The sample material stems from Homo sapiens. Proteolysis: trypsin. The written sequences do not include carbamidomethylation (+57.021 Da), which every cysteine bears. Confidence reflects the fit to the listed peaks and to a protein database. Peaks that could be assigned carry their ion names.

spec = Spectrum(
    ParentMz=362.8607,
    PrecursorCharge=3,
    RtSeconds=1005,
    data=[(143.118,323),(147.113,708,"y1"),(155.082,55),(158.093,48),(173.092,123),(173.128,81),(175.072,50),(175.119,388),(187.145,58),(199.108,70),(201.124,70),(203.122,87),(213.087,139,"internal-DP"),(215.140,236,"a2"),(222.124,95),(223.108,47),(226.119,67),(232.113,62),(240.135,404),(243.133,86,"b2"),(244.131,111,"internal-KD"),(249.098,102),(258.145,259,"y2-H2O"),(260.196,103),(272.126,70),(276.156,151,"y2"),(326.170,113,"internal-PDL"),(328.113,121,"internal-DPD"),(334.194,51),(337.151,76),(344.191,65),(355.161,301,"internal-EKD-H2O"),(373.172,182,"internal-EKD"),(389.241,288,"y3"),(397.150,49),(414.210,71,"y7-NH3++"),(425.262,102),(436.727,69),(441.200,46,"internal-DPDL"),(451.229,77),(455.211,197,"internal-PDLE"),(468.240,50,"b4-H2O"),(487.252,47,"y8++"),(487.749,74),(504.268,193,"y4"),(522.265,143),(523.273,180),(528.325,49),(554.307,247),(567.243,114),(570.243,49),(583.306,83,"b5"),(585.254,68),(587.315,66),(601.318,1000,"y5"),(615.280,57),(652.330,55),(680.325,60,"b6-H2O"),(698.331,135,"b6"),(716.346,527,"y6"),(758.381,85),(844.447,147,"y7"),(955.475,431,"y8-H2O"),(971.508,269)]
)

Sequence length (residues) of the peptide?
Residue count: 9.

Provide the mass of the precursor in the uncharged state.
1085.560 Da. Working: subtract the proton mass 1.00728 from the m/z, then multiply by 3.

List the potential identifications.
LEKDPDLEK
How sure: near certain

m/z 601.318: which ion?
The annotation at m/z 601.318 is y5, which stands for the last 5 residues (PDLEK), charge 1+.

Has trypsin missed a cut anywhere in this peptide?
Yes: after K3 (1 in all).

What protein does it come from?
Envoplakin (EVPL, Q92817), residues 1468 to 1476.

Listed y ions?
y1, y2, y3, y4, y5, y6, y7 and y8.